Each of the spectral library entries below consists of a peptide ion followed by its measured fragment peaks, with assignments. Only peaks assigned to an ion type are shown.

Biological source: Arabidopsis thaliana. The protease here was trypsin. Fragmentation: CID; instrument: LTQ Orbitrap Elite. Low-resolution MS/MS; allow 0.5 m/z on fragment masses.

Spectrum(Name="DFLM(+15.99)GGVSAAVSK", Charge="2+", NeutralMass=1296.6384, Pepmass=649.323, peaks=[(234.01, 155, "y2+"), (235.16, 302, "a2+"), (263.16, 317, "b2+"), (333.39, 76, "y3+"), (358.33, 98, "b3-H2O+"), (376.22, 315, "b3+"), (404.38, 135, "y4+"), (475.41, 158, "y5+"), (518.31, 374, "y11++"), (523.41, 349, "b4+"), (562.58, 361, "y6+"), (580.39, 134, "b5+"), (619.37, 59, "b6-H2O+"), (640.72, 123, "precursor-H2O++"), (718.61, 189, "y8+"), (736.50, 257, "b7+"), (775.48, 1000, "y9+"), (776.54, 56, "y9+ 13C"), (922.48, 484, "y10+"), (965.38, 86, "b10+"), (1064.46, 213, "b11+")])
Conf.: 0.99